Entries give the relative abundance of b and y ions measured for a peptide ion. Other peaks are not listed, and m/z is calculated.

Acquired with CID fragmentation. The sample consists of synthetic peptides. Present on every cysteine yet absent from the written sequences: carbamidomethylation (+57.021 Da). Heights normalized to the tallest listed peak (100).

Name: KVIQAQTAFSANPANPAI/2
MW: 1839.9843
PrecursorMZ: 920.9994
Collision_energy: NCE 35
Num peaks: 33
300.192 32 y3
341.255 4 b3
414.235 11 y4
469.313 3 b4
485.272 2 y5
537.801 5 b10 2+
540.350 3 b5
582.325 69 y6
630.341 2 b12 2+
668.409 10 b6
696.367 25 y7
714.386 6 b14 2+
767.405 10 y8
769.457 10 b7
771.407 48 b15 2+
819.934 8 b16 2+
840.494 28 b8
854.437 47 y9
855.452 91 b17 2+
987.562 53 b9
1001.505 21 y10
1072.542 9 y11
1074.594 13 b10
1145.631 31 b11
1173.590 10 y12
1259.674 85 b12
1301.648 6 y13
1356.727 3 b13
1372.686 3 y14
1427.764 23 b14
1500.744 5 y15
1541.807 100 b15
1613.828 5 y16

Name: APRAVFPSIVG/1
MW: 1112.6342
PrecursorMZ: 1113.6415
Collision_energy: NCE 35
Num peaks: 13
325.198 2 b3
396.235 5 b4
472.277 5 y5
495.304 6 b5
619.345 8 y6
642.372 15 b6
739.425 2 b7
789.451 2 y8
826.457 7 b8
939.541 15 b9
945.552 100 y9
1038.609 49 b10
1042.604 7 y10

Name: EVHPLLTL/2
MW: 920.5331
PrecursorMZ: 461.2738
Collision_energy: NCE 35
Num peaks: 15
132.102 8 y1
229.118 2 b2
233.150 100 y2
345.203 1 b6 2+
346.234 9 y3
347.218 2 y6 2+
366.177 11 b3
395.727 30 b7 2+
396.753 15 y7 2+
556.370 11 y5
576.314 10 b5
689.398 95 b6
693.429 6 y6
790.446 90 b7
792.498 1 y7

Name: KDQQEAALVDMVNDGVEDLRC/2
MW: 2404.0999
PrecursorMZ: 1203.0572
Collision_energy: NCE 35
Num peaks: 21
448.234 38 y3
500.246 2 b4
563.261 8 y4
629.289 4 b5
664.829 1 b12 2+
692.303 7 y5
700.326 6 b6
771.363 11 b7
791.372 3 y6
848.393 100 y7
857.409 1 b16 2+
884.447 18 b8
963.420 10 y8
983.516 32 b9
1035.986 1 b19 2+
1077.463 33 y9
1081.496 11 y19 2+
1098.543 44 b10
1114.037 12 b20 2+
1139.010 2 y20 2+
1176.531 19 y10

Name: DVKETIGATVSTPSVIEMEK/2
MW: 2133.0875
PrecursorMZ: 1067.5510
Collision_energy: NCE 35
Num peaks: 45
343.198 4 b3
407.196 10 y3
472.240 16 b4
536.238 12 y4
551.293 2 b11 2+
573.288 4 b5
649.323 18 y5
650.343 6 b13 2+
686.372 31 b6
693.859 2 b14 2+
696.358 6 y13 2+
724.869 4 y14 2+
743.393 8 b7
748.391 10 y6
781.411 4 y15 2+
799.935 4 b16 2+
814.430 14 b8
831.935 8 y16 2+
835.423 12 y7
864.457 8 b17 2+
896.456 14 y17 2+
915.478 18 b9
929.977 4 b18 2+
932.476 71 y8
960.503 45 y18 2+
994.498 22 b19 2+
1010.038 65 y19 2+
1014.547 53 b10
1033.523 45 y9
1101.579 12 b11
1120.555 100 y10
1202.626 18 b12
1219.624 47 y11
1320.672 69 y12
1386.711 4 b14
1391.709 29 y13
1448.730 92 y14
1485.780 8 b15
1561.814 22 y15
1598.864 10 b16
1662.862 14 y16
1727.906 8 b17
1791.904 10 y17
1858.947 4 b18
1987.989 4 b19

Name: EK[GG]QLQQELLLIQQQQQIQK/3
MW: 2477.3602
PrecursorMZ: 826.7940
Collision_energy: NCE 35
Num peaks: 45
258.661 2 y4 2+
275.171 12 y2
371.198 5 b5 2+
372.188 5 b2
386.719 3 y6 2+
388.255 25 y3
450.749 3 y7 2+
499.749 11 b7 2+
500.246 8 b3
514.778 11 y8 2+
516.314 34 y4
556.291 4 b8 2+
571.320 7 y9 2+
612.833 23 b9 2+
613.330 14 b4
627.862 17 y10 2+
644.373 37 y5
669.375 39 b10 2+
684.404 6 y11 2+
725.917 40 b11 2+
741.389 21 b5
772.431 42 y6
789.946 27 b12 2+
805.467 10 y13 2+
853.975 13 b13 2+
869.448 8 b6
900.490 33 y7
918.005 21 b14 2+
933.526 3 y15 2+
982.034 53 b15 2+
990.068 7 y16 2+
998.490 6 b7
1028.548 43 y8
1046.063 67 b16 2+
1102.605 89 b17 2+
1111.574 10 b8
1141.632 15 y9
1166.635 100 b18 2+
1224.658 13 b9
1254.716 7 y10
1337.742 12 b10
1367.801 1 y11
1450.826 14 b11
1578.885 3 b12
1706.944 1 b13

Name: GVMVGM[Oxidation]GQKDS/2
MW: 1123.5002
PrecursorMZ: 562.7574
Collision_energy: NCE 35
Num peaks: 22
221.077 5 y2
288.138 16 b3
341.147 2 y6 2+
349.172 13 y3
369.658 1 y7 2+
387.206 13 b4
419.192 6 y8 2+
444.228 4 b5
452.723 6 b9 2+
477.230 8 y4
484.712 49 y9 2+
510.236 100 b10 2+
534.252 33 y5
591.263 18 b6
648.284 4 b7
681.287 9 y6
738.309 50 y7
776.343 15 b8
837.377 22 y8
904.438 18 b9
968.418 10 y9
1019.465 2 b10

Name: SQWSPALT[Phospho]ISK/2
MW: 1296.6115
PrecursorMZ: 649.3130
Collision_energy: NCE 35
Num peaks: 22
216.098 41 b2
234.145 9 y2
321.167 2 y5 2+
347.229 7 y3
356.686 5 y6 2+
402.177 21 b3
405.212 2 y7 2+
448.728 5 y8 2+
489.209 39 b4
528.243 28 y4
541.768 30 y9 2+
586.262 11 b5
605.797 14 y10 2+
641.327 45 y5
657.299 5 b6
712.364 12 y6
770.383 16 b7
809.417 72 y7
896.449 51 y8
1064.481 9 b9
1082.528 100 y9
1151.513 11 b10

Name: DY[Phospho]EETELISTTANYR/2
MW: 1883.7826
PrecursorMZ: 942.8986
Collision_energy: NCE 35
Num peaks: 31
338.182 4 y2
359.064 1 b2
406.698 2 y7 2+
452.225 5 y3
488.106 6 b3
519.783 2 y9 2+
523.262 12 y4
584.304 2 y10 2+
617.149 6 b4
624.310 20 y5
699.349 3 y12 2+
718.197 5 b5
725.358 20 y6
763.870 2 y13 2+
812.390 100 y7
847.239 11 b6
885.385 9 y14 2+
925.474 93 y8
960.323 17 b7
1038.558 23 y9
1073.407 60 b8
1160.439 10 b9
1167.600 9 y10
1261.487 3 b10
1268.648 8 y11
1362.535 8 b11
1397.691 5 y12
1433.572 3 b12
1526.733 2 y13
1547.615 3 b13
1710.678 3 b14

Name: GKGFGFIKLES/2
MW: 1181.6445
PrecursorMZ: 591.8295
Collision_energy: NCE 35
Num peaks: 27
186.124 17 b2
224.121 1 b5 2+
235.092 5 y2
243.145 19 b3
295.181 1 y5 2+
297.655 2 b6 2+
348.177 22 y3
354.197 14 b7 2+
390.214 16 b4
397.226 1 y7 2+
418.245 6 b8 2+
447.235 22 b5
470.761 3 y8 2+
474.787 15 b9 2+
476.271 37 y4
499.271 14 y9 2+
539.308 100 b10 2+
563.319 22 y10 2+
594.303 3 b6
707.388 50 b7
736.424 44 y6
793.445 44 y7
835.482 40 b8
940.514 15 y8
948.567 26 b9
997.535 66 y9
1077.609 4 b10

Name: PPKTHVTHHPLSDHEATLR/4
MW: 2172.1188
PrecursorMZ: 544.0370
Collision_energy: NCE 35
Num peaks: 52
162.108 1 b3 2+
175.119 4 y1
195.113 2 b2
288.203 2 y2
323.208 3 b3
330.695 5 b6 2+
345.854 2 b9 3+
363.698 36 y6 2+
380.200 7 y10 3+
381.219 4 b7 2+
389.251 14 y3
415.900 3 b11 3+
421.212 4 y7 2+
425.886 32 y11 3+
444.911 1 b12 3+
449.748 24 b8 2+
460.288 56 y4
464.728 16 y8 2+
471.573 17 y12 3+
483.253 7 b13 3+
505.255 20 y13 3+
518.278 77 b9 2+
521.270 4 y9 2+
528.939 20 b14 3+
561.314 24 b5
569.796 100 y10 2+
571.953 67 b15 3+
583.964 6 y15 3+
589.330 45 y5
595.632 11 b16 3+
617.647 9 y16 3+
623.346 14 b11 2+
629.315 33 b17 3+
638.326 18 y11 2+
660.383 30 b6
666.862 5 b12 2+
692.696 38 y18 3+
706.855 9 y12 2+
724.376 70 b13 2+
726.389 14 y6
757.379 15 y13 2+
761.430 5 b7
792.905 15 b14 2+
806.913 6 y14 2+
841.416 3 y7
875.443 4 y15 2+
898.489 13 b8
925.966 3 y16 2+
928.448 16 y8
1035.548 3 b9
1041.532 2 y9
1138.585 7 y10

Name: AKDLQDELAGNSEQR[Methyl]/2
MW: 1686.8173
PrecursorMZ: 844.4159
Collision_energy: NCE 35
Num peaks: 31
315.166 5 b3
317.193 16 y2
400.693 2 b7 2+
428.250 7 b4
446.236 3 y3
521.264 4 b10 2+
533.268 15 y4
556.309 6 b5
621.802 1 b12 2+
647.311 14 y5
671.336 37 b6
686.323 3 b13 2+
687.336 7 y12 2+
704.332 100 y6
744.850 1 y13 2+
775.369 88 y7
800.378 24 b7
808.897 8 y14 2+
888.453 49 y8
913.463 32 b8
984.500 48 b9
1017.496 67 y9
1041.521 7 b10
1132.523 57 y10
1155.564 9 b11
1242.596 8 b12
1260.582 31 y11
1371.639 14 b13
1373.666 18 y12
1488.693 19 y13
1499.697 8 b14

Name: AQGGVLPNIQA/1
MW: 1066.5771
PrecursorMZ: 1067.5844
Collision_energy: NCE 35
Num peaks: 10
526.298 4 b6
542.293 100 y5
623.351 1 b7
655.377 26 y6
737.394 8 b8
811.467 4 y8
850.478 70 b9
868.489 20 y9
978.537 41 b10
996.547 1 y10

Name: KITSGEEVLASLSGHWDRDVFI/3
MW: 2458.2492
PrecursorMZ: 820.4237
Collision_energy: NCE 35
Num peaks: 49
242.186 1 b2
279.170 6 y2
325.187 1 y5 2+
343.234 1 b3
479.266 2 b9 2+
487.287 1 b5
493.266 1 y4
544.270 7 y8 2+
558.301 2 b11 2+
572.780 4 y9 2+
614.843 2 b12 2+
616.330 4 b6
649.367 10 y5
658.359 2 b13 2+
672.838 5 y11 2+
716.354 5 y12 2+
745.373 10 b7
751.873 5 y13 2+
755.399 21 b15 2+
764.394 13 y6
808.415 16 y14 2+
844.441 6 b8
848.439 3 b16 2+
857.949 4 y15 2+
905.952 11 b17 2+
922.471 7 y16 2+
950.473 17 y7
957.525 7 b9
984.003 3 b18 2+
986.992 6 y17 2+
1015.503 15 y18 2+
1028.562 4 b10
1041.516 19 b19 2+
1059.019 21 y19 2+
1087.532 8 y8
1091.050 54 b20 2+
1109.542 100 y20 2+
1115.594 5 b11
1144.553 10 y9
1164.585 14 b21 2+
1166.084 62 y21 2+
1228.678 2 b12
1231.585 14 y10
1315.710 1 b13
1344.670 4 y11
1372.732 3 b14
1431.702 5 y12
1502.739 4 y13
1615.823 2 y14